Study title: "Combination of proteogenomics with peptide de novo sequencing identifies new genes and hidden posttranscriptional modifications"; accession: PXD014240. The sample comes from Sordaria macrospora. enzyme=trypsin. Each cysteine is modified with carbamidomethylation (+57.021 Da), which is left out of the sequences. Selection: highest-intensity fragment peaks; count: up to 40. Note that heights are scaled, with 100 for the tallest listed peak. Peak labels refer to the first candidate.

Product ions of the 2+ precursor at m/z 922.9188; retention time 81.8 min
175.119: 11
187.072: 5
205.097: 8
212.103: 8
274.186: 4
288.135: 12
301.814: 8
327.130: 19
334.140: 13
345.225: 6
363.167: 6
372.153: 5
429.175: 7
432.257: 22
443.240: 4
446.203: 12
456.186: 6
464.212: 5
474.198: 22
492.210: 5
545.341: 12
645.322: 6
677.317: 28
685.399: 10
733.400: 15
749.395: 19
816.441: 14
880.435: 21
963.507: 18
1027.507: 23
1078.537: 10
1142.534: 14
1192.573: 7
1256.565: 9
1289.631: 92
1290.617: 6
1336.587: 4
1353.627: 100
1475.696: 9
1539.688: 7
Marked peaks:
mz,ion
175.119,y1 +R
274.186,y2 +V
345.225,y3 +A
432.257,y4 +S
545.341,y5 +I
733.400,y7 +GM
880.435,y8 +M(ox)
1027.507,y9 +F
1142.534,y10 +D
1256.565,y11 +N
1353.627,y12 +P
677.317,y12++
1539.688,y14 +GE
363.167,b4
492.210,b5 +E
816.441,y8-CH4SO
963.507,y9-CH4SO
1078.537,y10-CH4SO
1192.573,y11-CH4SO
1289.631,y12-CH4SO
645.322,y12-CH4SO++
1475.696,y14-CH4SO
288.135,b3-H2O
474.198,b5-H2O
464.212,a5
187.072,internal GE
205.097,internal FG
212.103,internal PN
327.130,internal PND
334.140,internal FGE
Putative IDs:
* GTFGEPNDFM(ox)GMISAVR (uncertain, 50%)
* GTFGEPNDFMGM(ox)ISAVR (uncertain, 50%)
Same sequence; the site is what is uncertain.
Source protein: Alpha-1,4 glucan phosphorylase (SMACR_09126, A0A8S8ZGG3)
Position in protein: 801-817
Precursor neutral mass: 1843.823 Da